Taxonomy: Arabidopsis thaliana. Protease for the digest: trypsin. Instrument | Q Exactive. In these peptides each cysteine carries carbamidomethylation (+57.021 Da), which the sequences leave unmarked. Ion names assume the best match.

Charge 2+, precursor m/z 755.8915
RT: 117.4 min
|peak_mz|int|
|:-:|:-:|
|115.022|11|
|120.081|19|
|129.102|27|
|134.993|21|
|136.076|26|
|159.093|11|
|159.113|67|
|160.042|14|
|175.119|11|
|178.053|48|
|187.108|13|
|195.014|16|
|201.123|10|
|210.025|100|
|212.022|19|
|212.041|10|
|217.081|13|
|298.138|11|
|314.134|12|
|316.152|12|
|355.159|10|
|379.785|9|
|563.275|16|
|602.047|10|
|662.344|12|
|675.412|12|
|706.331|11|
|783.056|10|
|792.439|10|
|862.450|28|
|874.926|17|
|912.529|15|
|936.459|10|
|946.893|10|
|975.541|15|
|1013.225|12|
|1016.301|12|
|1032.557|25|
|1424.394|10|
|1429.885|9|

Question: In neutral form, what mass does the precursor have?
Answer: Using (m/z − 1.00728) × 2, the mass is 1509.768 Da.

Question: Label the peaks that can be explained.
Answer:
ion	m/z
y1	175.119
y5	563.275
y6	662.344
y8	862.450
y9	975.541
y10	1032.557
b2	201.123
b3	316.152
b3-H2O	298.138
immonium Y	136.076

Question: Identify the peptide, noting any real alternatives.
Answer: LSDYGLSIVSEATR
Conf.: confident, 99%
Could also be: none close

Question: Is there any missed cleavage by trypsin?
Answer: None were missed.

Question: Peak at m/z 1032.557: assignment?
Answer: Peak m/z 1032.557 -> y10: the last 10 residues (GLSIVSEATR), charge 1+.

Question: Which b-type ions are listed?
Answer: b2 and b3.